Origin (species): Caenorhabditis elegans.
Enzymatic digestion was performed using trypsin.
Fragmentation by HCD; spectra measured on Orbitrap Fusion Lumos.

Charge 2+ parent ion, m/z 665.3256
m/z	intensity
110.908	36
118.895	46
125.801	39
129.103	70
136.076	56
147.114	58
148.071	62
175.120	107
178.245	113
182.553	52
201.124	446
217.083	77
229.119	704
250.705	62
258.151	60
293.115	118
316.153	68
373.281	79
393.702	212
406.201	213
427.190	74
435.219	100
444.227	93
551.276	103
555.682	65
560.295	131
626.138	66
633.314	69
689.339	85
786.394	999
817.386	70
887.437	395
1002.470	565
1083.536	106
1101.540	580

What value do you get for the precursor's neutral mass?
That works out to 1328.637 Da: (m/z − 1.00728) × 2.

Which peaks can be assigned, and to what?
175.120  y1
201.124  a2
217.083  internal-DT
229.119  b2
316.153  internal-VDT
393.702  y6++
435.219  y7-H2O++
444.227  y7++
551.276  y9++
560.295  y4
689.339  y5
786.394  y6
887.437  y7
1002.470  y8
1083.536  y9-H2O
1101.540  y9

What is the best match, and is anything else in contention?
VEVDTPETFHR
Assignment confidence: 99%

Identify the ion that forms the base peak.
The peak at m/z 786.394 is y6: the last 6 residues (PETFHR), charge 1+.

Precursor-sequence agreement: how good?
Since the calculated m/z is 665.3253, the error works out to +0.4 ppm.

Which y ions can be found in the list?
y1, y4, y5, y6, y7, y8 and y9.